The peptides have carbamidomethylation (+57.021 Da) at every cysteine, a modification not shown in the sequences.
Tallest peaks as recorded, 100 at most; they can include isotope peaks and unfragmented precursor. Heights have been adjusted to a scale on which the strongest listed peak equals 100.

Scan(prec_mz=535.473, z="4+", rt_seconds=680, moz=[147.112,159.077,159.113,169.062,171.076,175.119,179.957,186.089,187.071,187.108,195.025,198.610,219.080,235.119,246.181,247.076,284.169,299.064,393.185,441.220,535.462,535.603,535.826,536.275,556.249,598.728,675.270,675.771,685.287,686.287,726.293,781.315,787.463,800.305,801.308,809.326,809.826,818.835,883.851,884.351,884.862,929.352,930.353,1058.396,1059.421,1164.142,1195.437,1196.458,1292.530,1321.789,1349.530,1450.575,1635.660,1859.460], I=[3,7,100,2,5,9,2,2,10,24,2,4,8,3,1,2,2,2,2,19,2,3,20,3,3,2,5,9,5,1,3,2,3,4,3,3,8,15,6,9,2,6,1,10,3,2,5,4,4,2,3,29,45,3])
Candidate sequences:
#1 SVADMGQTGPHEEDEDHER [firm, 99%]
Monoisotopic mass: 2137.8607 Da
Intensity explained: 78%
Bonds covered: 14 of 18
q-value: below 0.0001
Neutral mass: 2137.863 Da
Order not fixed by the main ion series: S1-V2, A3-D4, G6-Q7, H17-E18
Labelled peaks:
ion	m/z
int(TG)	159.077
a2	159.113
y1	175.119
y4 3+	186.089
int(AD)	187.071
b2	187.108
int(DM-CO)	219.080
int(PH)	235.119
int(DM)	247.076
int(TGPH)	393.185
y3	441.220
y4	556.249
y11 2+	675.270
y5	685.287
y5 13C	686.287
y13-NH3 2+	781.315
y6	800.305
y6 13C	801.308
y14-H2O 2+	809.326
y14-NH3 2+	809.826
y15 2+	883.851
y15 2+ 13C	884.351
y7	929.352
y7 13C	930.353
y8	1058.396
y9	1195.437
y10	1292.530
y11	1349.530
y12	1450.575
y14	1635.660

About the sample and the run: The biological source of the sample is Sordaria macrospora. The proteins were cleaved with trypsin.